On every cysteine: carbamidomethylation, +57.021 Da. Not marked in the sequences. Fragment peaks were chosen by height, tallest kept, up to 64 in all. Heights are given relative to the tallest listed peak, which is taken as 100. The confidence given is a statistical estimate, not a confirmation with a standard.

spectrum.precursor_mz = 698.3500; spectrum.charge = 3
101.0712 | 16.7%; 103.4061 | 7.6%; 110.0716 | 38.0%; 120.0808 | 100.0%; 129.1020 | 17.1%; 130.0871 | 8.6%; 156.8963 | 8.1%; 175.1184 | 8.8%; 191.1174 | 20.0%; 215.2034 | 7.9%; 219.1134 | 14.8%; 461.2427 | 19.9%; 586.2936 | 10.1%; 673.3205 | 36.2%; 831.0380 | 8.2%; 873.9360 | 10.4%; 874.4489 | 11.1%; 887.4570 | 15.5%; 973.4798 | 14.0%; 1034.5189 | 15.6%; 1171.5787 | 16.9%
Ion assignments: 175.1184 y(1) | 461.2427 y(4) | 673.3205 y(6) | 887.4570 y(8) | 1034.5189 y(9) | 1171.5787 y(10) | 586.2936 y(10)++ | 873.9360 y(15)++ | 973.4798 y(17)++ | 219.1134 b(2) | 191.1174 a(2) | 101.0712 immonium Q | 110.0716 immonium H | 120.0808 immonium F
Ranked matches: {"FAQYAEIVHFTLPDGTQR": "99%"}
Modifications: none; Share of listed intensity explained: 83%; Cleavages seen: 9 of 17; Protein: V-type proton ATPase subunit B, kidney isoform (ATP6V1B1, P15313); Species: Homo sapiens; Order taken from the database: Y4-V8, T11-L12, P13-D14, G15-Q17

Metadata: Sample from Homo sapiens. Sample details: run type: fraction series; material: kidney cortex biopsy, pooled; fraction: gel slice 13. Proteins were cut into peptides with trypsin. The spectra were recorded on Q Exactive HF.